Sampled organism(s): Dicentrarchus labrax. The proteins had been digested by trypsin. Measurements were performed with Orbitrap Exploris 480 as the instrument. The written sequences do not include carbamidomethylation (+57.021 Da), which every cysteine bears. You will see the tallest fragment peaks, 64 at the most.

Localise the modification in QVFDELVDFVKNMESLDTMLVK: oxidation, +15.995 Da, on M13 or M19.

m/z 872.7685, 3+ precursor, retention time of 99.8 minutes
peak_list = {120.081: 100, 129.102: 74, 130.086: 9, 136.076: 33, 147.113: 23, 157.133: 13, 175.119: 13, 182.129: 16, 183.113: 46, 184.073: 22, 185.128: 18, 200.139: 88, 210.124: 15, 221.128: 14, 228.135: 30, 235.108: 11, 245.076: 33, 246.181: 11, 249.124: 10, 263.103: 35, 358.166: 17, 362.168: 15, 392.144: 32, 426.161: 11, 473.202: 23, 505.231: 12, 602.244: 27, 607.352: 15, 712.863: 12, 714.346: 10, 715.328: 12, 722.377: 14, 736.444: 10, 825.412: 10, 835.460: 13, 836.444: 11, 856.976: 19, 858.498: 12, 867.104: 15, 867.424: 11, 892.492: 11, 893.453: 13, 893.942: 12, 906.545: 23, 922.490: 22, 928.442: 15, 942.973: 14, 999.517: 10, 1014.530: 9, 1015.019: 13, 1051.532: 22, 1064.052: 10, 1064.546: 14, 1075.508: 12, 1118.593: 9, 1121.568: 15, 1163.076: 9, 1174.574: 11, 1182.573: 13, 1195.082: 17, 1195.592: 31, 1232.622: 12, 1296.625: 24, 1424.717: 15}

The modification must be on M19, not on M13, to fit y5 at 607.352, y8 at 922.490 and y9 at 1051.532. The site turns out to be M19: QVFDELVDFVKNMESLDTM(+15.99)LVK.

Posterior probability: 99%
Peaks accounted for: 120.081 (imm. F), 129.102 (y1-H2O), 130.086 (y1-NH3), 147.113 (y1), 200.139 (a2), 210.124 (b2-H2O), 228.135 (b2), 235.108 (int(FD-CO)), 245.076 (int(DE)), 246.181 (y2), 263.103 (int(FD)), 392.144 (int(FDE)), 473.202 (b4-NH3), 505.231 (int(FDEL)), 602.244 (b5-NH3), 607.352 (y5), 712.863 (y12++), 714.346 (b6-H2O), 715.328 (b6-NH3), 722.377 (y6), 835.460 (y7), 858.498 (y8-CH4SO), 867.104 (prec-NH3+++), 893.453 (y15++), 922.490 (y8), 928.442 (b8-H2O), 942.973 (y16++), 999.517 (y17++), 1051.532 (y9), 1064.052 (y18++), 1064.546 (y18++ isotope), 1075.508 (b9-H2O), 1121.568 (y19++), 1174.574 (b10-H2O), 1182.573 (y10), 1195.082 (y20++), 1195.592 (y20++ isotope), 1232.622 (y11-CH4SO), 1296.625 (y11), 1424.717 (y12)